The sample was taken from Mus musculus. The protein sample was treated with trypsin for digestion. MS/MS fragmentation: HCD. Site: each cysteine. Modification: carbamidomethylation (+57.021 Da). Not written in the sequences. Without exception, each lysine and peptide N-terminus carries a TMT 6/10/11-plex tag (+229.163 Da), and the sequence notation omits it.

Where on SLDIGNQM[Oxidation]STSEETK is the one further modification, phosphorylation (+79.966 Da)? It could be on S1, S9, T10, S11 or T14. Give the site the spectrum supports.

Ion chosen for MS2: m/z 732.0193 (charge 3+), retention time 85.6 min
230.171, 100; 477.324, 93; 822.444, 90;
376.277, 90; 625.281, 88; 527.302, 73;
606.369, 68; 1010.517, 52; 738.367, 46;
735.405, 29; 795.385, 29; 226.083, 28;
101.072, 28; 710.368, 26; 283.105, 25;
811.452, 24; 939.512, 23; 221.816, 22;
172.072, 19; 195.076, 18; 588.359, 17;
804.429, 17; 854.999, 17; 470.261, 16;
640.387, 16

Localization to S1 is in line with b3 at 625.281, b4 at 738.367 and y7 at 1010.517; localization to S9 is not. The modification must be on S1, not on T10, to fit b3 at 625.281, b4 at 738.367 and y7 at 1010.517. The site that agrees with b3 at 625.281, y5 at 822.444 and y7 at 1010.517 is S1 and not S11. Assigned site S1: S[Phospho]LDIGNQM[Oxidation]STSEETK.

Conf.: 99%
Peaks accounted for: 101.07 is Imm-Q, 172.07 is int(GN), 230.17 is intact tag, 376.28 is y1, 477.32 is y2, 527.30 is b3-H3PO4, 588.36 is y3-H2O, 606.37 is y3, 625.28 is b3, 640.39 is b4-H3PO4, 710.37 is a4, 735.41 is y4, 738.37 is b4, 795.39 is b5, 804.43 is y5-H2O, 811.45 is b6-H3PO4, 822.44 is y5, 939.51 is b7-H3PO4, 1010.52 is y7